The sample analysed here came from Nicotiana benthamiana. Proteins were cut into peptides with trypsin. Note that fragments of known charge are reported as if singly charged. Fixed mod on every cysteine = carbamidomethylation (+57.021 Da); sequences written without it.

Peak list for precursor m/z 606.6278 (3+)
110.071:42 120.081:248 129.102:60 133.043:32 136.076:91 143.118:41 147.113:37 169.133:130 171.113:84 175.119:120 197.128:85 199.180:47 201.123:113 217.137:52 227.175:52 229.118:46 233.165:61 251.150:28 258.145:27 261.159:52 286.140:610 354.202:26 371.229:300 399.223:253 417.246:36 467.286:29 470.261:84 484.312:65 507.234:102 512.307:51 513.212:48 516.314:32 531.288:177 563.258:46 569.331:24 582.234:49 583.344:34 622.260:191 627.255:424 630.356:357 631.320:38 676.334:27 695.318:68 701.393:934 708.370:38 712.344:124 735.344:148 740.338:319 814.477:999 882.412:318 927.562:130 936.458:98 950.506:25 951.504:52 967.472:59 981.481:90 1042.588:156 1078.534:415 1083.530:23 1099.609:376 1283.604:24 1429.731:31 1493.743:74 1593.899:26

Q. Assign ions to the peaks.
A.
175.119 → y1
507.234 → y4
622.260 → y5
735.344 → y6
882.412 → y7
981.481 → y8
1078.534 → y9
251.150 → b2
513.212 → b4
627.255 → b5
740.338 → b6
936.458 → b8
1083.530 → b9
563.258 → b5-CH4SO
712.344 → a6
110.071 → imm. H
120.081 → imm. F
133.043 → imm. C(cam)

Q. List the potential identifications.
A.
#1 HLDM(ox)NLPVFLDCTAR - near certain